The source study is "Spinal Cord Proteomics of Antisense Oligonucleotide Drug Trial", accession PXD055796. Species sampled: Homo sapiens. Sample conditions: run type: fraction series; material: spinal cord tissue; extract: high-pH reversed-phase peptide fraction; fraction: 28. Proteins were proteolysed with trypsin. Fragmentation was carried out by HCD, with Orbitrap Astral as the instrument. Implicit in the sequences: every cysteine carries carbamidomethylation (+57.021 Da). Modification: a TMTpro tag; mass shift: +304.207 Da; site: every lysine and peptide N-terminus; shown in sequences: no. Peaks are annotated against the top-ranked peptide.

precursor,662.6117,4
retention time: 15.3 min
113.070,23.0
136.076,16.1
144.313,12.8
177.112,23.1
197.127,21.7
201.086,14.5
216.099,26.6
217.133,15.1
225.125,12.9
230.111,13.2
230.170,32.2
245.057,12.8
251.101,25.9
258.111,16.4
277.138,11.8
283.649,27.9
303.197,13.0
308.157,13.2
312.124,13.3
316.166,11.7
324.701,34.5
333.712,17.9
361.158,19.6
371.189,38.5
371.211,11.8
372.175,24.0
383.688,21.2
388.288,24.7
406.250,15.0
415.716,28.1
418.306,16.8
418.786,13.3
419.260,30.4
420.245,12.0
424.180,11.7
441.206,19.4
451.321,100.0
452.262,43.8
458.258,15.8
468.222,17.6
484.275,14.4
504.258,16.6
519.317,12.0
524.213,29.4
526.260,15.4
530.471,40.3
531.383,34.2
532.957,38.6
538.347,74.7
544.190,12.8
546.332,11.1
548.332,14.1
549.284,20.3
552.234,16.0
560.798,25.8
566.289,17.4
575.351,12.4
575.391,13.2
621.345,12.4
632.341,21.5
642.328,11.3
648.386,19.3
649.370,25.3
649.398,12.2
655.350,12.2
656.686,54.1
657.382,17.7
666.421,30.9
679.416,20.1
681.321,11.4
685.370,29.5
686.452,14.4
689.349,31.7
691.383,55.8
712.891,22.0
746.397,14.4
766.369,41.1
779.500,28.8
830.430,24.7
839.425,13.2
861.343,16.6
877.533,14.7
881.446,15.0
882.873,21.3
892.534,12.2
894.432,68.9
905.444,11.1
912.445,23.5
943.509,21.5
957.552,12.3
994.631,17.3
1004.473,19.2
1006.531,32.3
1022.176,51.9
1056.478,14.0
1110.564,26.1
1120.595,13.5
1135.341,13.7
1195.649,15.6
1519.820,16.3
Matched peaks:
y1 +K: 451.321
y2 +S: 538.347
y3 +Q: 666.421
y3^2: 333.712
y4 +I: 779.500
b1 +N: 419.260
b2 +M[Oxidation]: 566.289
b4 +AE: 766.369
b5 +Q: 894.432
b7 +II: 1120.595
y3-H2O^2: 324.701
y9-H2O^2: 691.383
b5-CH4SO: 830.430
int EQII: 484.275
immonium Y: 136.076
ID: NM[Oxidation]AEQIIQEIYSQIQSK 99%
Modifications: oxidation on M2 | Formula: C103[13C]14H193N25[15N]4O37S | Calculated mass: 2646.4184 Da | Precursor error: -0.3 ppm | Intensity explained: 25% | Bond coverage: 9 of 16 | Protein: Transketolase (TKT, P29401) | Protein's organism: Homo sapiens | Residues whose order the peaks leave open: A3-E4, Q8-Q13